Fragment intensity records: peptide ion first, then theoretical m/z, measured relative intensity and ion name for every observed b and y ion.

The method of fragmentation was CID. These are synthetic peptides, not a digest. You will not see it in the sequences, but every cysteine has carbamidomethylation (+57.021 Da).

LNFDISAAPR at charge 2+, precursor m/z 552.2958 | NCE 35
175.119	5	y1
228.134	28	b2
272.172	33	y2
343.209	35	y3
375.203	12	b3
414.246	27	y4
438.732	8	y8^2+
490.230	20	b4
495.754	8	y9^2+
501.278	100	y5
603.314	39	b5
614.362	29	y6
690.346	10	b6
729.389	40	y7
761.383	13	b7
832.420	18	b8
876.457	84	y8
929.473	1	b9
990.500	4	y9

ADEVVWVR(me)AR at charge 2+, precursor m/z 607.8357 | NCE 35
175.119	1	y1
187.071	3	b2
246.156	3	y2
316.114	6	b3
351.214	3	y5^2+
400.748	3	y6^2+
415.182	7	b4
416.273	3	y3
450.282	15	y7^2+
485.261	1	b8^2+
514.251	2	b5
515.341	100	y4
572.317	3	y9^2+
700.330	3	b6
701.421	5	y5
800.489	3	y6
969.515	2	b8
1040.552	5	b9

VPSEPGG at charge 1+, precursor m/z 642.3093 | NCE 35
197.128	2	b2
230.114	20	y3
284.160	2	b3
359.156	2	y4
413.203	100	b4
510.256	5	b5
543.241	20	y6
567.277	4	b6

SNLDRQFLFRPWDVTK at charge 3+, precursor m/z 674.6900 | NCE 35
248.160	3	y2
347.229	8	y3
639.341	6	b10^2+
745.388	3	y6
796.938	9	y12^2+
838.421	100	b13^2+
861.421	1	b7
887.955	29	b14^2+
938.479	29	b15^2+

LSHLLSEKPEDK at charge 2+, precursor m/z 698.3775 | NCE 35
262.140	13	y2
338.182	30	b3
373.190	3	y6^2+
416.706	3	y7^2+
451.266	33	b4
488.235	47	y4
503.290	7	b9^2+
529.790	10	y9^2+
564.350	37	b5
598.320	100	y10^2+
616.330	37	y5
625.325	20	b11^2+
641.836	17	y11^2+
651.382	17	b6
745.373	33	y6
780.425	27	b7
832.405	60	y7
908.520	27	b8
945.489	77	y8
1058.573	33	y9
1134.615	17	b10
1249.642	13	b11

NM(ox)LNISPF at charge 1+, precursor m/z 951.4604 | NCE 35
350.171	2	y3
375.170	9	b3
489.213	24	b4
577.298	4	y5
602.297	67	b5
689.329	100	b6
690.382	8	y6
786.381	59	b7
837.417	1	y7

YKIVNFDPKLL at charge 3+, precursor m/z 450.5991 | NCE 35
235.670	14	y4^2+
245.186	1	y2
292.166	12	b2
293.184	7	y5^2+
309.684	6	b5^2+
366.718	14	y6^2+
373.281	10	y3
383.218	14	b6^2+
405.250	8	b3
423.740	15	y7^2+
440.732	71	b7^2+
470.334	100	y4
473.274	1	y8^2+
504.318	14	b4
529.816	2	y9^2+
553.306	3	b9^2+
585.361	22	y5
593.863	7	y10^2+
609.848	27	b10^2+
618.361	8	b5
732.429	12	y6
765.429	4	b6
880.456	3	b7